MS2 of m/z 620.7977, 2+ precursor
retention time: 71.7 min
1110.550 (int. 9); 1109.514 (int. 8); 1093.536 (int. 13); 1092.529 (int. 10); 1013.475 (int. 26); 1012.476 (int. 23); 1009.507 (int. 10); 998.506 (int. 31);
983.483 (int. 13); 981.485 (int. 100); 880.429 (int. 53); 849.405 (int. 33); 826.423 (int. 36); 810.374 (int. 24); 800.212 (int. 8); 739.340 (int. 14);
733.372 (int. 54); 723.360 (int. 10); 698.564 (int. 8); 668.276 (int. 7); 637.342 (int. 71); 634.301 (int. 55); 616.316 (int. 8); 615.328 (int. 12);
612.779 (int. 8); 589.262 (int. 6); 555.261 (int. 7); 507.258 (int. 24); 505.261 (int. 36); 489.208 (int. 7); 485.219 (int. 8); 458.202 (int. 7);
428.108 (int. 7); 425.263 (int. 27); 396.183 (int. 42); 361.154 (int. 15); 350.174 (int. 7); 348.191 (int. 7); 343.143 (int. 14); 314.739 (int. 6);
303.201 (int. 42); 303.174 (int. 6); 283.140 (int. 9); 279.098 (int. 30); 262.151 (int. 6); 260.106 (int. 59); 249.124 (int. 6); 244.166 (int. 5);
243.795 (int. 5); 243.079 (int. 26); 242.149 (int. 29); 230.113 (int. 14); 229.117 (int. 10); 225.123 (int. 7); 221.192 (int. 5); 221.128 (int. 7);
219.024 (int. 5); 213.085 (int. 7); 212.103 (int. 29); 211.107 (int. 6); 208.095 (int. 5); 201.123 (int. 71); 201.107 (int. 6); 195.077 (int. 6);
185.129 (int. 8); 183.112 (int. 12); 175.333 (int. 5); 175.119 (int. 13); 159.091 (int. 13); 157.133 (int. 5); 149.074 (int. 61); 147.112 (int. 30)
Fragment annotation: 147.112 -> y1+; 243.079 -> b2-NH3+; 260.106 -> b2+; 303.201 -> y3+; 343.143 -> b3-H2O+; 348.191 -> int TFV; 361.154 -> b3+; 505.261 -> y5+; 634.301 -> y6+; 733.372 -> y7+; 880.429 -> y8+; 981.485 -> y9+; 1092.529 -> y10-NH3+; 1093.536 -> y10-NH3+ isotope
Suggested sequence: MQTFVESN(deam)GVK
Probability correct: 98%
Mods: deamidation on N8
Molecular formula: C53H85N13O19S
Error: +0.2 ppm
Intensity explained: 36%
Cleavages seen: 7 of 10
Protein match: Zn-dependent protease (B9G79_13770, A0A1Z3NAS2)
Residues: 174-184
Precursor neutral mass: 1239.581 Da

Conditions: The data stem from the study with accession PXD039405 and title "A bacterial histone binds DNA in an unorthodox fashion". Sample details: organism: Bdellovibrio bacteriovorus; material: cells; extract: whole cell extract; method: Q Exactive, HCD, 120 min gradient. enzyme=trypsin. Peptides were fragmented with HCD.